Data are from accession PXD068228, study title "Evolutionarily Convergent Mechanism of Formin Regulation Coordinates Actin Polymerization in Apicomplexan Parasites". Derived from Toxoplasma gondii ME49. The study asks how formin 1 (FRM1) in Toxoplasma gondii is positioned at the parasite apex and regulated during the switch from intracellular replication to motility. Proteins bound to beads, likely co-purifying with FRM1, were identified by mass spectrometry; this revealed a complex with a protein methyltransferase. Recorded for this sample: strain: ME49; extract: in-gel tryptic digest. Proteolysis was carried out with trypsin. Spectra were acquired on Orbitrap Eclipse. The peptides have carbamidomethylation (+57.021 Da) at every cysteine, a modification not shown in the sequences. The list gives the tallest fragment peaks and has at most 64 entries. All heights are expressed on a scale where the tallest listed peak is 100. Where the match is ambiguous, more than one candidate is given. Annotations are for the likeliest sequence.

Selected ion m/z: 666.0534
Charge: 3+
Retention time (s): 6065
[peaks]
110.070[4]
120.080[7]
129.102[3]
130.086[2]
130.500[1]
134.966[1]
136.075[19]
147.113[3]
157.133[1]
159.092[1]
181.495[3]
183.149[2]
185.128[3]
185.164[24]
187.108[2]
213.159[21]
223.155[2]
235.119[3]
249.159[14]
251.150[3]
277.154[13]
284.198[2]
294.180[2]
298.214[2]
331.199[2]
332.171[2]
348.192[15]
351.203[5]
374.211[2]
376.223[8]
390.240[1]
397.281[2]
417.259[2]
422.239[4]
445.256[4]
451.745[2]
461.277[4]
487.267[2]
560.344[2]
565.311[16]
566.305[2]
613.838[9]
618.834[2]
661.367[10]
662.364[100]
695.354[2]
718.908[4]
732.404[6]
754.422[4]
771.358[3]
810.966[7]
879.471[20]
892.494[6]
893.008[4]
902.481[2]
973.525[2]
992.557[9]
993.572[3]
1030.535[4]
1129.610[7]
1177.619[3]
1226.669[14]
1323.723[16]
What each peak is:
| m/z | ion |
|---|---|
| 147.113 | y1 |
| 294.180 | y2 |
| 351.203 | y3 |
| 422.239 | y4 |
| 661.367 | y7 |
| 732.404 | y8 |
| 879.471 | y9 |
| 992.557 | y10 |
| 1129.610 | y11 |
| 565.311 | y11²⁺ |
| 1226.669 | y12 |
| 613.838 | y12²⁺ |
| 1323.723 | y13 |
| 662.364 | y13²⁺ |
| 718.908 | y14²⁺ |
| 754.422 | y15²⁺ |
| 810.966 | y16²⁺ |
| 892.494 | y17²⁺ |
| 213.159 | b2 |
| 376.223 | b3 |
| 560.344 | b5 |
| 129.102 | y1-H2O |
| 130.086 | y1-NH3 |
| 277.154 | y2-NH3 |
| 185.164 | a2 |
| 157.133 | LA-CO internal |
| 185.128 | LA internal |
| 223.155 | HI-CO internal |
| 235.119 | PH internal |
| 251.150 | HI internal |
| 298.214 | LAL internal |
| 332.171 | PPH internal |
| 348.192 | YLA internal |
| 390.240 | LYL internal |
| 445.256 | LPPH internal |
| 461.277 | LYLA internal |
| 566.305 | PHIFA internal |
| 110.070 | imm. H |
| 120.080 | imm. F |
| 136.075 | imm. Y |
Interpretation: VLYLALPPHIFAPAAAGFK 99%
Explained intensity: 86% | Bond coverage: 15 of 18 | Source protein: Glucose-6-phosphate 1-dehydrogenase (TGME49_294200, A0A125YWK7) | Protein positions: 172-190 | Species: Toxoplasma gondii | Measured neutral mass: 1995.138 Da | Order taken from the database: V1-L2, P13-A15